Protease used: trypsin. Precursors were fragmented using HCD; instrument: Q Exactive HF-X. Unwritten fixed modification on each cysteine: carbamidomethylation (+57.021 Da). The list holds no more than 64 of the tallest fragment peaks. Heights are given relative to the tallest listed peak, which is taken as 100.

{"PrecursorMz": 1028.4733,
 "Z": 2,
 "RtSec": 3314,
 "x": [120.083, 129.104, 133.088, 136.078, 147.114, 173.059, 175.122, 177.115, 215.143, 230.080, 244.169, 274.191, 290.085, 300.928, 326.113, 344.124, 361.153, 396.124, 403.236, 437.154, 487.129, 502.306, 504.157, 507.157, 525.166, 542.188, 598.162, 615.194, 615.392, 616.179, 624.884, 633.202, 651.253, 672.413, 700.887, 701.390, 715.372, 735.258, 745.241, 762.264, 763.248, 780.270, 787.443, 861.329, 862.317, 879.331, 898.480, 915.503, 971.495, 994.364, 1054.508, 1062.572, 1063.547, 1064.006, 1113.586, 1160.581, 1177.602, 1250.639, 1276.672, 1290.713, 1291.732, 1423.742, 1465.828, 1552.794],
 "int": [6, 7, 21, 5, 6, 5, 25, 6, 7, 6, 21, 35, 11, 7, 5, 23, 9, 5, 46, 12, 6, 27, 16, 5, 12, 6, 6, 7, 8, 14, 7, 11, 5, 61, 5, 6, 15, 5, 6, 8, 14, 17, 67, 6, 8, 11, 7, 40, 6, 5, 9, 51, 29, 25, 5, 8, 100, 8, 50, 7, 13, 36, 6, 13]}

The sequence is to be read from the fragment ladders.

The neutral mass is 2054.932 Da for the 2+ precursor at m/z 1028.4733.

y ions read from the C-terminal end; the starting point is water plus a proton (19.018):
y1 175.122: +156.104 = R
y2 274.191: +99.069 = V
y3 403.236: +129.045 = E
y4 502.306: +99.070 = V
y5 615.392: +113.086 = L/I
y6 672.413: +57.021 = G
y7 787.443: +115.030 = a gap consistent with D
y8 915.503: +128.060 = Q
y9 1062.572: +147.069 = F
y10 1177.602: +115.030 = D
y11 1276.672: +99.070 = V
y12 1423.742: +147.070 = F
y13 1552.794: +129.052 = E
Step from the last y ion to MH+: 503.15 = a gap, not read here

In the b series, reading runs from the N-terminus and begins at a proton (1.007):
b2 173.059: +172.052 = a gap, perhaps D + G
b3 230.080: +57.021 = G
b4 344.124: +114.044 = N
b5 504.157: +160.033 = C(+57.02)
b6 633.202: +129.045 = E
b7 780.270: +147.068 = F
b9 994.364: +214.094 = a gap, perhaps D + V

Result: [172.052 Da]GNCEFVDFQ[115.030 Da]GLVEVR, incomplete where a mass is shown. I and L are not distinguished.

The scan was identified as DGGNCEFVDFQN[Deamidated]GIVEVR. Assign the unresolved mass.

DG weighs 172.048, for the gap of 172.052.
N[Deamidated] weighs 115.027, for the gap of 115.030.
Calculated mass 2054.900 Da; observed 2054.932 Da.

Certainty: 0.99
Assignments: 175.122 = y1; 274.191 = y2; 403.236 = y3; 502.306 = y4; 615.392 = y5; 672.413 = y6; 787.443 = y7; 915.503 = y8; 1062.572 = y9; 1177.602 = y10; 1276.672 = y11; 1423.742 = y12; 1552.794 = y13; 173.059 = b2; 230.080 = b3; 344.124 = b4; 504.157 = b5; 633.202 = b6; 780.270 = b7; 994.364 = b9; 898.480 = y8-NH3; 1160.581 = y10-NH3; 326.113 = b4-H2O; 487.129 = b5-NH3; 615.194 = b6-H2O; 616.179 = b6-NH3; 762.264 = b7-H2O; 763.248 = b7-NH3; 861.329 = b8-H2O; 862.317 = b8-NH3; 290.085 = internal CE; 437.154 = internal CEF; 120.083 = imm(F)